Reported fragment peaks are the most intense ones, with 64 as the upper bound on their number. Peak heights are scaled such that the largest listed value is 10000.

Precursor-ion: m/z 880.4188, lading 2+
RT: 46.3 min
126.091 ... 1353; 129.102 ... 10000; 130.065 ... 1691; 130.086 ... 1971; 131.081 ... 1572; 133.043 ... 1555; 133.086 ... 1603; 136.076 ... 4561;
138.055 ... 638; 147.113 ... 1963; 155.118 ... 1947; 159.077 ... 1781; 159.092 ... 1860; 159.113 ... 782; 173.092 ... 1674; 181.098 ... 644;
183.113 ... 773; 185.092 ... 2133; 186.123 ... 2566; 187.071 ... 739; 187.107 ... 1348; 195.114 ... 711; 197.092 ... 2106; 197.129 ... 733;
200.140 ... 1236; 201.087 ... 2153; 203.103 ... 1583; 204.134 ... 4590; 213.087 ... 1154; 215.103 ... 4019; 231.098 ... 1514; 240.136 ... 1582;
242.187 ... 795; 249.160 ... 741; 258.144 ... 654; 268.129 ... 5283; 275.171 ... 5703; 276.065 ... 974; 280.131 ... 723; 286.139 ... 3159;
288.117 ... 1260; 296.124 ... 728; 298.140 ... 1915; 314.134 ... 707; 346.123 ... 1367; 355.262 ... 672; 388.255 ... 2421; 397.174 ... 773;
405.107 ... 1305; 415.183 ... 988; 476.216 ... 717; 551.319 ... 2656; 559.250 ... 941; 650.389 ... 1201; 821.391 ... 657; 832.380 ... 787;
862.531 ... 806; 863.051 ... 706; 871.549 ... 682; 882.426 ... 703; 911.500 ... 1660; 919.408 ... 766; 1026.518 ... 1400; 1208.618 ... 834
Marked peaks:
mz,ion
147.113,y1 +K
204.134,y2 +G
275.171,y3 +A
388.255,y4 +I
551.319,y5 +Y
650.389,y6 +V
911.500,y9 +GGF
1026.518,y10 +D
201.087,b2 +EA
129.102,y1-H2O
130.086,y1-NH3
186.123,y2-H2O
187.107,y2-NH3
258.144,y3-NH3
173.092,a2
288.117,a3
286.139,internal-LDG
136.076,immonium Y
First choice: EADAM(+15.99)SLDGGFVYIAGK, highly likely
Mods: oxidation on M5 | Molecular formula: C77H118N18O27S | Monoisotopic mass: 1758.8135 Da | Error: +5.4 ppm | Explained intensity: 47% | Bonds covered: 9 of 16 | Species: Homo sapiens | Measured neutral mass: 1758.823 Da | Order taken from the database: E1-A2, D3-L7, G9-F11

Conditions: Sample from Homo sapiens. The study tests a serum- and albumin-free culture approach for adipose-derived stem cells (ASCs) and uses it to assess how hypoxia changes the ASC proteome. ASCs from three donors were preconditioned for 24 h at 20 % or 1 % oxygen. Conditioned medium was split into a secretome (>30 kDa) and a peptidome (3–30 kDa) fraction, cell lysates gave the proteome, and each was measured in four biological replicates by label-free LC-MS/MS. Experimental condition: strain: primary adipose-derived stem cells; medium: StemPro E8 serum- and albumin-free medium; time: 24 h preconditioning; method: nanoUPLC C18 reversed phase, Q Exactive Plus, positive mode, label-free. Fragmentation was done with HCD.